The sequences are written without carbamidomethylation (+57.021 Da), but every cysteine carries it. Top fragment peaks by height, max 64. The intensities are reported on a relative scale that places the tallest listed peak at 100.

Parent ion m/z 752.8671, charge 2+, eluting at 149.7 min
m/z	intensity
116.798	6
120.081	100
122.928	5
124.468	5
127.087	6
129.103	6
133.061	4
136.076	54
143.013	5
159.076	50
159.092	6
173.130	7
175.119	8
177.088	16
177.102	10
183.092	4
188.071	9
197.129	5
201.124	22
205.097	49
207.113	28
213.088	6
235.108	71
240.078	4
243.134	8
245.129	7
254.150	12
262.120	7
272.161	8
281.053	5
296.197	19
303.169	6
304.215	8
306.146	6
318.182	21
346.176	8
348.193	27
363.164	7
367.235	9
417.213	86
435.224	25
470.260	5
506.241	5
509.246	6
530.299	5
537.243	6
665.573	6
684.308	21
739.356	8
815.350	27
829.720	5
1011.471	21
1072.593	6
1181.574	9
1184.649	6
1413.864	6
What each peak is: 177.088 (y2 +GT) | 537.243 (b5) | 684.308 (b6 +F) | 815.350 (b7 +M) | 1011.471 (b9 +PV) | 506.241 (b9++) | 1181.574 (b11 +LG) | 159.076 (y2-H2O) | 306.146 (y3-H2O) | 363.164 (y4-H2O) | 509.246 (a5) | 262.120 (int GFG) | 318.182 (int LGF) | 367.235 (int PVLG) | 120.081 (imm. F)
Putative peptide: LNDGHFMPVLGFGT (strong)
PTMs: none | Elemental formula: C69H101N17O19S | Monoisotopic mass: 1503.7180 Da | Explained intensity: 35% | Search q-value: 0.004 | Peptide ends: one end was not made by the enzyme

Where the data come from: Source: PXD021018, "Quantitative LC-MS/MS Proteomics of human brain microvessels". Sample source (organism): Homo sapiens. Sample conditions: material: brain microvessels; extract: tryptic peptides (FASP). The protease used was trypsin. Data were collected with HCD fragmentation on Q Exactive HF.